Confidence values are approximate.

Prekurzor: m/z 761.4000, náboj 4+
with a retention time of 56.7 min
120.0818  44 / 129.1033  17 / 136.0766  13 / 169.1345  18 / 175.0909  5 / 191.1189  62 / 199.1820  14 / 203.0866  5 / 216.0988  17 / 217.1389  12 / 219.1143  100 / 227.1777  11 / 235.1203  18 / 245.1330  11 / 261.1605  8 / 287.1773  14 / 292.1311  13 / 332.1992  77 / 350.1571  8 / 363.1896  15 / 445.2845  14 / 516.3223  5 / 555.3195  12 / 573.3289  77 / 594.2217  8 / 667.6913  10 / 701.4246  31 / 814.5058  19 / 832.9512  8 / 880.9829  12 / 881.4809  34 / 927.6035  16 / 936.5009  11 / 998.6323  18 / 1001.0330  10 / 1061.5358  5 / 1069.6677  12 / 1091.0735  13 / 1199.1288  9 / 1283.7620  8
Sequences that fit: {"AFLLMASQYQQPHEN(+0.98)DVAALLKPISEK": 0.90}
Formula: C137H216N34O42S
Monoisotopic mass: 3041.5532 Da
Share of listed intensity explained: 88%
Protein: Adenylyl cyclase-associated protein 2 (CAP2, P40123)
Protein positions: 87-113
Order not shown by the fragments: A1-F2, M5-Q8, Y9-Q11, H13-N15, D16-V17, A19-L20, P23-I24, S25-K27
Assignments: b2 = 219.1143, b3 = 332.1992, y5 = 573.3289, a2 = 191.1189, imm. F = 120.0818, y16++ = 881.4809, y6 = 701.4246, y7 = 814.5058, PH internal = 235.1203, y9 = 998.6323, SQ internal = 216.0988, y1-H2O = 129.1033, y3 = 363.1896, b4 = 445.2845, LL-CO internal = 199.1820, imm. Y = 136.0766, QY internal = 292.1311, y19++ = 1091.0735, y10 = 1069.6677, y5-H2O = 555.3195, LM-CO internal = 217.1389, LM internal = 245.1330, y17-H2O++ = 936.5009, LL internal = 227.1777, y18-NH3++ = 1001.0330, y15++ = 832.9512, PHEN(+0.98)D internal = 594.2217, y12 = 1283.7620, FL internal = 261.1605, MA-CO internal = 175.0909, MA internal = 203.0866

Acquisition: The sample under study is from Homo sapiens. Enzyme: trypsin. The method of fragmentation was HCD.